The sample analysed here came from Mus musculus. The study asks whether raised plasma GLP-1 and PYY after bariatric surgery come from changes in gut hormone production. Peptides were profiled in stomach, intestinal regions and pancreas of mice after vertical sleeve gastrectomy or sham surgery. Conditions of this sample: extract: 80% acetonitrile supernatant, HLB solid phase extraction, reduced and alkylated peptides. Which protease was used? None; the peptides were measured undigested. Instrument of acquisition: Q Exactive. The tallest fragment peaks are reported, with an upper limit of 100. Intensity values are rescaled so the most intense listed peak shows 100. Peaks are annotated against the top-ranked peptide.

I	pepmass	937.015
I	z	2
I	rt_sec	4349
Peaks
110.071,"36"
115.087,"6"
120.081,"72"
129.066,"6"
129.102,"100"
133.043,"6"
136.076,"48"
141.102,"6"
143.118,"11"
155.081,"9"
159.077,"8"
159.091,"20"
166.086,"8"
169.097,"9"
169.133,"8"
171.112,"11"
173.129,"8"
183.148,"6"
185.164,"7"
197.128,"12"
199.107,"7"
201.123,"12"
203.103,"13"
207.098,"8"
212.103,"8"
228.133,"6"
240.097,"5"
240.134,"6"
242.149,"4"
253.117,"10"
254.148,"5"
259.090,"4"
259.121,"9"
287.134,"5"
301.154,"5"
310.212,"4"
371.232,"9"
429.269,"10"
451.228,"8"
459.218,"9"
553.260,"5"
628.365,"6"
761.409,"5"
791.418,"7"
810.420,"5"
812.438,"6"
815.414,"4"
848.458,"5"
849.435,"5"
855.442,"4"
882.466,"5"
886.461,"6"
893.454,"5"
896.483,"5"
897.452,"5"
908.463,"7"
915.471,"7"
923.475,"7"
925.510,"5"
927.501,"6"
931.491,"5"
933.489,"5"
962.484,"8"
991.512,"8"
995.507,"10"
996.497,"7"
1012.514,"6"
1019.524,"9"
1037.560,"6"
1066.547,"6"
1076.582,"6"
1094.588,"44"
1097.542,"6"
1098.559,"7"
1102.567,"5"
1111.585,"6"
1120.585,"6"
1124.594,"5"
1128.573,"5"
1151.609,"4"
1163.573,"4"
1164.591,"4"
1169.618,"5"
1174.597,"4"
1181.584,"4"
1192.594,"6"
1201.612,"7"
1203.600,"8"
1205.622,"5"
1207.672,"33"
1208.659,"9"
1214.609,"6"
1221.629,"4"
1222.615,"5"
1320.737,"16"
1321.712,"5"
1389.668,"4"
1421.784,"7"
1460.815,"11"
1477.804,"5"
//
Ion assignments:
- imm F, 120.081
- imm Y, 136.076
- a2, 143.118
- y1, 166.086
- b2, 171.112
- y2, 253.117
- int GAAS, 287.134
- b4, 371.232
- y6, 553.260
- b6, 628.365
- y8-H2O, 761.409
- b7, 791.418
- b8, 848.458
- b9, 995.507
- b10-H2O, 1076.582
- b10, 1094.588
- b11, 1207.672
- b12, 1320.737
- b13, 1421.784
- b14-H2O, 1460.815
Sequences that fit:
  AVLSKEYGFVLLTGAASF: 90%
Modifications: none
Molecular formula: C89H137N19O25
Monoisotopic mass: 1872.0033 Da
Matched intensity: 34%
Cleavages seen: 12 of 17
From protein: Glutathione S-transferase 3, mitochondrial (Mgst3, Q9CPU4)